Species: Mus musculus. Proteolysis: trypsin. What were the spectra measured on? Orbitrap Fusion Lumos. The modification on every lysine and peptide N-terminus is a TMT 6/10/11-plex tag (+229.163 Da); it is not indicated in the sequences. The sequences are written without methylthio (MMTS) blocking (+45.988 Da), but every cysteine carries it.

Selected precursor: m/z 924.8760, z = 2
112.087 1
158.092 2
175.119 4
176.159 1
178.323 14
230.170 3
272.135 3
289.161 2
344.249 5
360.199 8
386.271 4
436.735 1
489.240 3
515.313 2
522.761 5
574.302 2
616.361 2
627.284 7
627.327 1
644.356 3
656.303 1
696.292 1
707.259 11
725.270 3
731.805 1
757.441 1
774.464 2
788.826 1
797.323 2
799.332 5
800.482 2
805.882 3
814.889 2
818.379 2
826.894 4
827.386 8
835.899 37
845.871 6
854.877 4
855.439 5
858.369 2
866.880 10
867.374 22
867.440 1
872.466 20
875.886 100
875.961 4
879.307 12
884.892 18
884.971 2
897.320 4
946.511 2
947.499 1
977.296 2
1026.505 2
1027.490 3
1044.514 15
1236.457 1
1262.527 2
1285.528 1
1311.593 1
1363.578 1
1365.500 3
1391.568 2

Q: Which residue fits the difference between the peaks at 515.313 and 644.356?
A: The interval measures 129.043 and matches glutamate (E), residue mass 129.043.

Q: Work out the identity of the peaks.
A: parent-H3PO4(2+) (875.886) | b5 (872.466) | b7 (1044.514) | y9-H3PO4 (879.307) | y7-H3PO4 (707.259) | y4 (360.199) | b5-NH3 (855.439) | b7(2+) (522.761) | y1 (175.119) | b1 (386.271) | y5 (489.240) | cleaved tag (230.170) | b3 (644.356) | y13-H3PO4 (1365.500) | b7-NH3 (1027.490) | y3-NH3 (272.135) | b10-H3PO4 (1391.568) | y1-NH3 (158.092) | b9-H3PO4 (1262.527) | a3 (616.361) | b7-H2O (1026.505) | y3 (289.161) | b2 (515.313) | b4 (757.441) | b11-H3PO4(2+) (731.805) | imm R-NH3 (112.087) | b13-H3PO4(2+) (788.826) | b3-NH3 (627.327) | b10-H3PO4(2+) (696.292) | y12-H3PO4 (1236.457)

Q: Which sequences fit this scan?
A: REELDGDCS(ph)EAGGR
P(correct): 99%

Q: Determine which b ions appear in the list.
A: b1, b2, b3, b4, b5 and b7.

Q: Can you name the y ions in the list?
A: y1, y3, y4 and y5.